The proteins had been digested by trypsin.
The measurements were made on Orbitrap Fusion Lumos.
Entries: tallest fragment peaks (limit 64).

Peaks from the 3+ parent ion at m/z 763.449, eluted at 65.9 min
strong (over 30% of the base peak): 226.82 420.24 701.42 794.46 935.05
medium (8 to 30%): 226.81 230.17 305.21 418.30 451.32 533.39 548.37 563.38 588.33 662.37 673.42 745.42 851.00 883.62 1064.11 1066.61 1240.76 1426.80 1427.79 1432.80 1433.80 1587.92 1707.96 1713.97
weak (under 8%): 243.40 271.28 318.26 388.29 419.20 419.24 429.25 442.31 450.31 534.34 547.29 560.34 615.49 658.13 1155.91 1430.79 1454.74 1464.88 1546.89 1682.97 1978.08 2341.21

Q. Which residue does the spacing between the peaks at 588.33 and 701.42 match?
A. Observed difference: 113.09. Matching residue: leucine or isoleucine (L/I). Residue mass: 113.08.

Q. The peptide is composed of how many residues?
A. It contains 12 residues.

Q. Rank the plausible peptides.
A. (tmtpro)-DPALPSYDELK(tmtpro)K(tmtpro)
Reliability: 99%

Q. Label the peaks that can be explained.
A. y1 +K(tmtpro) (451.32); y2 +K(tmtpro) (883.62); y2^2 (442.31); y4^2 +EL (563.38); y5 +D (1240.76); y8 +PSY (1587.92); y8^2 (794.46); y9^2 +L (851.00); y11^2 +PA (935.05); b1 +(tmtpro)-D (420.24); b3 +PA (588.33); b4 +L (701.42); a3 (560.34); a4 (673.42); cleaved tag (305.21)

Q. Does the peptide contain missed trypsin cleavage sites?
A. The sequence shows 1: after K11.